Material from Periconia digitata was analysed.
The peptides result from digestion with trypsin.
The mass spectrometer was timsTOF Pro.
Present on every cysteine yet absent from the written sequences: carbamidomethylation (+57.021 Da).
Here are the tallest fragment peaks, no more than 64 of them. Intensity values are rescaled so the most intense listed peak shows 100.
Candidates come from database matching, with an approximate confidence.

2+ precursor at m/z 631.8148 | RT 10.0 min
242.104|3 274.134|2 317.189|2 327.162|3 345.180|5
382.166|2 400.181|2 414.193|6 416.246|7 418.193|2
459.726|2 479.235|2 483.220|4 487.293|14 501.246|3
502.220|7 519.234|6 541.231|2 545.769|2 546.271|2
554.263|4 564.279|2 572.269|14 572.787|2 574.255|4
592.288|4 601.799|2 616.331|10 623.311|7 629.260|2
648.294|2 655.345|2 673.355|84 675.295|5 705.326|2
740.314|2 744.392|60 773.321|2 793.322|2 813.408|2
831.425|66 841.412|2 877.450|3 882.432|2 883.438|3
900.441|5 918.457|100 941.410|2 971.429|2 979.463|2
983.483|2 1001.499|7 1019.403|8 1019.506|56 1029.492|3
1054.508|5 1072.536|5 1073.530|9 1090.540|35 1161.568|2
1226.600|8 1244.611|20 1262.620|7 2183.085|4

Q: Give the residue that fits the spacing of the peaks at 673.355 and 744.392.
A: Taking the difference yields 71.037, in agreement with alanine (A), residue mass 71.037.

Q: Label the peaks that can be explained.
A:
m/z 487.293: y5
m/z 616.331: y6 +E
m/z 673.355: y7 +G
m/z 744.392: y8 +A
m/z 831.425: y9 +S
m/z 918.457: y10 +S
m/z 459.726: y10++
m/z 1019.506: y11 +T
m/z 1090.540: y12 +A
m/z 545.769: y12++
m/z 1161.568: y13 +A
m/z 345.180: b4
m/z 519.234: b6 +SS
m/z 655.345: y7-H2O
m/z 813.408: y9-H2O
m/z 900.441: y10-H2O
m/z 1001.499: y11-H2O
m/z 501.246: y11-H2O++
m/z 1072.536: y12-H2O
m/z 1073.530: y12-NH3
m/z 572.787: y13-NH3++
m/z 327.162: b4-H2O
m/z 414.193: b5-H2O
m/z 572.269: b7-H2O
m/z 971.429: b12-H2O
m/z 623.311: p-NH3++
m/z 1262.620: p

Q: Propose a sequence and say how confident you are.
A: TAATSSAGEAAAVR, 99%

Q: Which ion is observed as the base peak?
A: The signal at m/z 918.457 corresponds to y10, namely the last 10 residues (SSAGEAAAVR), charge 1+.

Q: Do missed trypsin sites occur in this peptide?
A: There are none.